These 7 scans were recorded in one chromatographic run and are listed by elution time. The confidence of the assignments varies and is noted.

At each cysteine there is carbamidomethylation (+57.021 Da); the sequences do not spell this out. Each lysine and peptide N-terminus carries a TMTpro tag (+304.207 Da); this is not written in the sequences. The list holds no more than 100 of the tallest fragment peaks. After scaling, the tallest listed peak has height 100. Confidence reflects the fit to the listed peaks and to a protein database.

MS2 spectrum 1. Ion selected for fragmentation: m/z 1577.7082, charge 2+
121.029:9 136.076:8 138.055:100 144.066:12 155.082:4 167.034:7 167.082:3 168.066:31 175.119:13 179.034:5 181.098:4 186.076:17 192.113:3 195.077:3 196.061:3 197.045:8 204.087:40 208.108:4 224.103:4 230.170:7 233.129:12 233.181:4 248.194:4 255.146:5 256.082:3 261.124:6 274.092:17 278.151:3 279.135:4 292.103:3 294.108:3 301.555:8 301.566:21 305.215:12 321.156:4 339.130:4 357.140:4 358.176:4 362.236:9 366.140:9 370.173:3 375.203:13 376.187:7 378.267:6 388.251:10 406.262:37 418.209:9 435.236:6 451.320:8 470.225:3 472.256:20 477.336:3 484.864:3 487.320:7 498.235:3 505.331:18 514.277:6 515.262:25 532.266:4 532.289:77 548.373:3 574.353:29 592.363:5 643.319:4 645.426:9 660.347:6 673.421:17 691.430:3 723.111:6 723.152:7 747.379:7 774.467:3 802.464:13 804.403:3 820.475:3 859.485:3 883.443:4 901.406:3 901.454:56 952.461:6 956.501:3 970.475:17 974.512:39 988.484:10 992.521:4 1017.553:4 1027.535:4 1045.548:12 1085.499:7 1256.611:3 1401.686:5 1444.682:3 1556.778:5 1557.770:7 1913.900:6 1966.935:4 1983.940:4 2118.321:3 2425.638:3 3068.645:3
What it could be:
* TVS(ph)VEGDAPGSDLSTAVDS(ph)PGSQPPYR picked at isotope +1 (70%)
* TVSVEGDAPGS(ph)DLSTAVDS(ph)PGSQPPYR picked at isotope +1 (25%)
Positional isomers that this scan does not fully resolve.
Matched peaks for the first candidate:
* 175.12 = y1
* 435.24 = y3
* 532.29 = y4
* 660.35 = y5
* 747.38 = y6
* 804.40 = y7
* 901.45 = y8
* 406.26 = b1
* 505.33 = b2
* 321.16 = y2-NH3
* 418.21 = y3-NH3
* 514.28 = y4-H2O
* 515.26 = y4-NH3
* 643.32 = y5-NH3
* 883.44 = y8-H2O
* 970.48 = y9-H3PO4
* 1085.50 = y10-H3PO4
* 1556.78 = y15-H3PO4
* 1983.94 = y20-H3PO4
* 487.32 = b2-H2O
* 574.35 = b3-H3PO4
* 673.42 = b4-H3PO4
* 802.46 = b5-H3PO4
* 859.49 = b6-H3PO4
* 974.51 = b7-H3PO4
* 1045.55 = b8-H3PO4
* 1401.69 = b12-H3PO4
* 378.27 = a1
* 477.34 = a2
* 155.08 = int(PG)
* 233.13 = int(PY-CO)
* 261.12 = int(PY)
* 357.14 = int(PGSD)
* 358.18 = int(PPY)
* 366.14 = int(VS(ph)V)
* 370.17 = int(PGSQ)
* 470.23 = int(PGSDL)
* 136.08 = immonium Y
* 305.22 = tag ion
* 1557.77 = y15-H3PO4+i

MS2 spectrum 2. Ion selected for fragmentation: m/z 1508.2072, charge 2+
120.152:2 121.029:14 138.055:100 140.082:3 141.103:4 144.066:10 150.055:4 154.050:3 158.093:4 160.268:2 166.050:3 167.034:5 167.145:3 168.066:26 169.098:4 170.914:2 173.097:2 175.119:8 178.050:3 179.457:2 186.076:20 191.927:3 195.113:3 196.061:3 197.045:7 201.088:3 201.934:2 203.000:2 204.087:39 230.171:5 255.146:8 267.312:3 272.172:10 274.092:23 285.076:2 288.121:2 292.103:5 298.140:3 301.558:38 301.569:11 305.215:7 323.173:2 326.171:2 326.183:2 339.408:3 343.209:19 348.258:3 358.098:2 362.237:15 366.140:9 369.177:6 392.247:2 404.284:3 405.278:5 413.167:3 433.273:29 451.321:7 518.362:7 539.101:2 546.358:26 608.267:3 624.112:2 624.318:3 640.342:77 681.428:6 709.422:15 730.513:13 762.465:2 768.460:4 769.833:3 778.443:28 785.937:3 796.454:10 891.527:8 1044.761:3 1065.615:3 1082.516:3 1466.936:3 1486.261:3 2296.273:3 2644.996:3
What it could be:
* GAIYSIPISEDGGGGSS(ph)TPEDPAEAPR picked at isotope +1 (35%)
* GAIYSIPIS(ph)EDGGGGSSTPEDPAEAPR picked at isotope +1 (25%)
* GAIYSIPISEDGGGGS(ph)STPEDPAEAPR picked at isotope +1 (20%)
Positional isomers that this scan does not fully resolve.
Matched peaks for the first candidate:
* 175.12 = y1
* 272.17 = y2
* 343.21 = y3
* 640.34 = y6
* 1082.52 = y10
* 362.24 = b1
* 433.27 = b2
* 546.36 = b3
* 709.42 = b4
* 796.45 = b5
* 158.09 = y1-NH3
* 255.15 = y2-NH3
* 326.18 = y3-NH3
* 778.44 = b5-H2O
* 891.53 = b6-H2O
* 405.28 = a2
* 518.36 = a3
* 681.43 = a4
* 768.46 = a5
* 298.14 = int(PAE)
* 369.18 = int(PAEA)
* 413.17 = int(EDPA)
* 305.22 = tag ion

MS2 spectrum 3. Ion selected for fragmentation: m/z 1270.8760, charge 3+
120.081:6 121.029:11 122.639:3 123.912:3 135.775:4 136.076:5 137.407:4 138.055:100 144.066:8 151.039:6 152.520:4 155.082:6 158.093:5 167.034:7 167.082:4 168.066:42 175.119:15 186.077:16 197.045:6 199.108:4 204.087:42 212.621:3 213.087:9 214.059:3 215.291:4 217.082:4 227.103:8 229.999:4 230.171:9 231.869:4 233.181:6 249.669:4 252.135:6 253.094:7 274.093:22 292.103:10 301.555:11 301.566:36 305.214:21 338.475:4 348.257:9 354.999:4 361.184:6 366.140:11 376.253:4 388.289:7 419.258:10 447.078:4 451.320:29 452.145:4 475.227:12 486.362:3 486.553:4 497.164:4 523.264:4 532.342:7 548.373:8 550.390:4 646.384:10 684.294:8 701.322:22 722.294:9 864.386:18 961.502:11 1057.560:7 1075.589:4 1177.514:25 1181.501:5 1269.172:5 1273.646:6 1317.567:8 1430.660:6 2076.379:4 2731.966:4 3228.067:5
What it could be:
* NLNNSNLFS(ph)PVNHDSEDLAS(ph)PSEYPENGER picked at isotope +1 (80%)
* NLNNSNLFSPVNHDS(ph)EDLAS(ph)PSEYPENGER picked at isotope +1 (10%)
Positional isomers that this scan does not fully resolve.
Matched peaks for the first candidate:
* 175.12 = y1
* 361.18 = y3
* 475.23 = y4
* 701.32 = y6
* 864.39 = y7
* 1177.51 = y10
* 419.26 = b1
* 532.34 = b2
* 646.38 = b3
* 961.50 = b6
* 158.09 = y1-NH3
* 684.29 = y6-NH3
* 1317.57 = y12-H3PO4
* 1430.66 = y13-H3PO4
* 1057.56 = b7-NH3
* 120.08 = immonium F
* 136.08 = immonium Y
* 305.21 = tag ion

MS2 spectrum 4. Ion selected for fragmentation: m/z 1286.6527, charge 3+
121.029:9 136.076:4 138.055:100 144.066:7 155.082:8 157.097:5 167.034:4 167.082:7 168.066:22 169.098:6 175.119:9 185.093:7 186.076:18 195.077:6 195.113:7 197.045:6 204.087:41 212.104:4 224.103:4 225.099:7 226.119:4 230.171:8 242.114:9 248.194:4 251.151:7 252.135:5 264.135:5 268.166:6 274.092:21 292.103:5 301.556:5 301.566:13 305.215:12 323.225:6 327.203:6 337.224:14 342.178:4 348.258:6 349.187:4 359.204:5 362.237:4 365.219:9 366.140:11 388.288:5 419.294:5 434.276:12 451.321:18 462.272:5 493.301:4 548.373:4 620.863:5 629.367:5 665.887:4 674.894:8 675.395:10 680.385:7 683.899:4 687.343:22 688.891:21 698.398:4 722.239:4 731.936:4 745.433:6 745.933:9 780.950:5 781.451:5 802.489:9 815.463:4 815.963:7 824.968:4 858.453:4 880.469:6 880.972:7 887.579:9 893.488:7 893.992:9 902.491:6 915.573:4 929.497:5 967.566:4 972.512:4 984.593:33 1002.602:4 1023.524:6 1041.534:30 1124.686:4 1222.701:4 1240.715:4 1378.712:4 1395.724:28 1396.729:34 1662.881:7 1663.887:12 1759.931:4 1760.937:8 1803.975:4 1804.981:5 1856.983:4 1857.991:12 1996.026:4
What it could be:
* RLNNLSPAS(ph)HLASSS(ph)PPPGLPSGLPSGLPSGSPSR picked at isotope +2 (40%)
* RLNNLSPAS(ph)HLASS(ph)SPPPGLPSGLPSGLPSGSPSR picked at isotope +2 (15%)
* RLNNLSPAS(ph)HLAS(ph)SSPPPGLPSGLPSGLPSGSPSR picked at isotope +2 (15%)
* RLNNLS(ph)PASHLASSS(ph)PPPGLPSGLPSGLPSGSPSR picked at isotope +2 (10%)
Positional isomers that this scan does not fully resolve.
Matched peaks for the first candidate:
* 175.12 = y1
* 359.20 = y3
* 252.14 = y5^2
* 687.34 = y7
* 1041.53 = y11
* 1395.72 = y15
* 1662.88 = y18
* 1759.93 = y19
* 880.47 = y19^2
* 1856.98 = y20
* 802.49 = b4
* 915.57 = b5
* 1002.60 = b6
* 342.18 = y3-NH3
* 1023.52 = y11-H2O
* 984.59 = b6-H2O
* 688.89 = b10-H3PO4^2
* 745.43 = b11-H3PO4^2
* 780.95 = b12-H3PO4^2
* 887.58 = a5
* 224.10 = int(PSG-H2O)
* 242.11 = int(PSG)
* 268.17 = int(PGL)
* 349.19 = int(PPPG)
* 365.22 = int(PPGL)
* 462.27 = int(PPPGL)
* 305.22 = tag ion
* 745.93 = b11-H3PO4^2+i
* 781.45 = b12-H3PO4^2+i
* 880.97 = y19^2+i
* 1396.73 = y15+i
* 1663.89 = y18+i
* 1760.94 = y19+i
* 1857.99 = y20+i

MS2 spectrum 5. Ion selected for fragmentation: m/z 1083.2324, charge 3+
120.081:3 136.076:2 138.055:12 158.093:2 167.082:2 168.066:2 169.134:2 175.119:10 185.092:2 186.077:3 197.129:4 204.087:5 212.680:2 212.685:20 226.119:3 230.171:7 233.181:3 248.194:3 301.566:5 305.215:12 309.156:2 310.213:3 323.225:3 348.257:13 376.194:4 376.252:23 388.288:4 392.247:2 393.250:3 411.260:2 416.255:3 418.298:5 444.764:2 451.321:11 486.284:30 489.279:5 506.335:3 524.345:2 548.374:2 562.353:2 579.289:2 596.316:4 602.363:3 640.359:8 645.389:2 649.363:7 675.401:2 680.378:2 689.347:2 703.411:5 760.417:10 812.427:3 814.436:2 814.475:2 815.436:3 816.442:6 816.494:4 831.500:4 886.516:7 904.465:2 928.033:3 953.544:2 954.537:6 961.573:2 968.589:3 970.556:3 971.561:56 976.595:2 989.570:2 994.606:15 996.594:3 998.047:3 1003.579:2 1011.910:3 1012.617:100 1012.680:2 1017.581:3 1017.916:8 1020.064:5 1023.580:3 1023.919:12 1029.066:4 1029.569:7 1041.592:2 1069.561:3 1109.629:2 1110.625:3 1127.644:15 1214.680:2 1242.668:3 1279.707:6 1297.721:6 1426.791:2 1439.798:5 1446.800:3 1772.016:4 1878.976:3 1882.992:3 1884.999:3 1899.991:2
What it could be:
* APTTRGT(ph)PQT(ph)PKDDPVLTLLSNR picked at isotope +1 (99%)
Matched peaks:
* 175.12 = y1
* 376.19 = y3
* 489.28 = y4
* 602.36 = y5
* 703.41 = y6
* 816.49 = y7
* 1012.62 = y9
* 1127.64 = y10
* 1242.67 = y11
* 1772.02 = y13
* 886.52 = y13^2
* 376.25 = b1
* 675.40 = b4
* 831.50 = b5
* 416.26 = b5^2
* 444.76 = b6^2
* 158.09 = y1-NH3
* 994.61 = y9-H2O
* 1109.63 = y10-H2O
* 1110.63 = y10-NH3
* 928.03 = y14-H3PO4^2
* 814.48 = b5-NH3
* 971.56 = b7-H3PO4
* 486.28 = b7-H3PO4^2
* 689.35 = b10-H3PO4^2
* 348.26 = a1
* 169.13 = int(PV-CO)
* 197.13 = int(PV)
* 226.12 = int(PQ)
* 310.21 = int(PVL)
* 411.26 = int(PVLT)
* 524.35 = int(PVLTL)
* 645.39 = int(PKD)
* 760.42 = int(PKDD)
* 305.22 = tag ion

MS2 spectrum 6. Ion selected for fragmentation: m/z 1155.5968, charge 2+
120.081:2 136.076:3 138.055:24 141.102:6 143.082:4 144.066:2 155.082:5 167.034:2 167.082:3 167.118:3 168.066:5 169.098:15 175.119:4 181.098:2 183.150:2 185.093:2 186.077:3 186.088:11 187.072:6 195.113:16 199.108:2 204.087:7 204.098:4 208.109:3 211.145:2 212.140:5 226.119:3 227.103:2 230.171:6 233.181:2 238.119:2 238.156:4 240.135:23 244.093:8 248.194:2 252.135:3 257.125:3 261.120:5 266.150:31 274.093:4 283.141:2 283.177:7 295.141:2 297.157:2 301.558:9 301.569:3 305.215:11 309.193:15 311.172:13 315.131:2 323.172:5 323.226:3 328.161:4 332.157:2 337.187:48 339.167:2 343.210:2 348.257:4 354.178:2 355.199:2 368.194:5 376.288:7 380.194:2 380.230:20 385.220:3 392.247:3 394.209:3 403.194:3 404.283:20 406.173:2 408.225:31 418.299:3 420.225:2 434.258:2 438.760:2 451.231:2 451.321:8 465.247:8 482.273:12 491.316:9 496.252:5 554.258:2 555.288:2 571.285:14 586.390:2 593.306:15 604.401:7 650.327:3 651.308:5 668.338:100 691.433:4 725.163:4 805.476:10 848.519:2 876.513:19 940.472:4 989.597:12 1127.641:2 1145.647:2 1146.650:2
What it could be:
* VSLSNALSS(ph)PTSLPPAAAGQG picked at isotope +1 (45%)
* VSLSNALSSPTS(ph)LPPAAAGQG picked at isotope +1 (35%)
* VSLSNALSSPT(ph)SLPPAAAGQG picked at isotope +1 (10%)
* VSLSNALS(ph)SPTSLPPAAAGQG picked at isotope +1 (5%)
Positional isomers that this scan does not fully resolve.
Matched peaks for the first candidate:
* 204.10 = y2
* 261.12 = y3
* 332.16 = y4
* 403.19 = y5
* 571.29 = y7
* 668.34 = y8
* 404.28 = b1
* 491.32 = b2
* 604.40 = b3
* 691.43 = b4
* 805.48 = b5
* 876.51 = b6
* 989.60 = b7
* 186.09 = y2-H2O
* 187.07 = y2-NH3
* 244.09 = y3-NH3
* 315.13 = y4-NH3
* 554.26 = y7-NH3
* 651.31 = y8-NH3
* 586.39 = b3-H2O
* 1145.65 = b9-H3PO4
* 376.29 = a1
* 848.52 = a6
* 240.14 = int(PAA)
* 257.13 = int(AGQ)
* 266.15 = int(PPA)
* 311.17 = int(PAAA)
* 328.16 = int(AAGQ)
* 337.19 = int(PPAA)
* 368.19 = int(PAAAG)
* 408.23 = int(PPAAA)
* 465.25 = int(PPAAAG)
* 496.25 = int(PAAAGQ)
* 305.22 = tag ion
* 1146.65 = b9-H3PO4+i

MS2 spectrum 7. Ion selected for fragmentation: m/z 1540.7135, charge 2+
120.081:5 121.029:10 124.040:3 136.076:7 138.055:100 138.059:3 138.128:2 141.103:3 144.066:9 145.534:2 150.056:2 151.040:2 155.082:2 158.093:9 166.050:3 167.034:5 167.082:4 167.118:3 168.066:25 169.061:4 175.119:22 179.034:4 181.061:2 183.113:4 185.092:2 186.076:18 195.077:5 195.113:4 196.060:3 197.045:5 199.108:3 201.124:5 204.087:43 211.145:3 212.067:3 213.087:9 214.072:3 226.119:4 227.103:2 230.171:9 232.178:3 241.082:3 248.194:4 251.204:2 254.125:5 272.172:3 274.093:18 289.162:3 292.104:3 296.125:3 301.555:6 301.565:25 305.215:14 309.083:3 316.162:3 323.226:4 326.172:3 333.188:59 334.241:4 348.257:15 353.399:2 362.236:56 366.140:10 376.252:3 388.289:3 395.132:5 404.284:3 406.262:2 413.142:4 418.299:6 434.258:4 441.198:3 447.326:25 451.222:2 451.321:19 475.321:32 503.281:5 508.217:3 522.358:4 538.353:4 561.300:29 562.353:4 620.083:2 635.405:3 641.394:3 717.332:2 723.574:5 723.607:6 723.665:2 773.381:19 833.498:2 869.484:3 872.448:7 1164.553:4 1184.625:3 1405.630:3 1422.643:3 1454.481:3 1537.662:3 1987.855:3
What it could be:
* GLPS(ph)NNSLDFLDEEYEVPDLDGTR picked at isotope +1 (85%)
* GLPSNNS(ph)LDFLDEEYEVPDLDGTR picked at isotope +1 (15%)
Positional isomers that this scan does not fully resolve.
Matched peaks for the first candidate:
* 175.12 = y1
* 333.19 = y3
* 561.30 = y5
* 773.38 = y7
* 872.45 = y8
* 1164.55 = y10
* 1422.64 = y12
* 1537.66 = y13
* 362.24 = b1
* 475.32 = b2
* 158.09 = y1-NH3
* 316.16 = y3-NH3
* 641.39 = b4-H3PO4
* 869.48 = b6-H3PO4
* 1184.63 = b9-H3PO4
* 334.24 = a1
* 447.33 = a2
* 326.17 = int(EVP)
* 441.20 = int(EVPD)
* 120.08 = immonium F
* 136.08 = immonium Y
* 305.22 = tag ion

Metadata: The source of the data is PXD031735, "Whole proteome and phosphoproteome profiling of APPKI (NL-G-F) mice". Species of origin: Mus musculus. Brain proteome and phosphoproteome of APP knock-in (NL-G-F) mice were profiled with TMT labelling and compared with wild type controls to understand molecular changes in amyloid pathology. Sample details: material: brain. The peptides result from digestion with trypsin. Acquisition details: instrument Q Exactive HF, fragmentation HCD.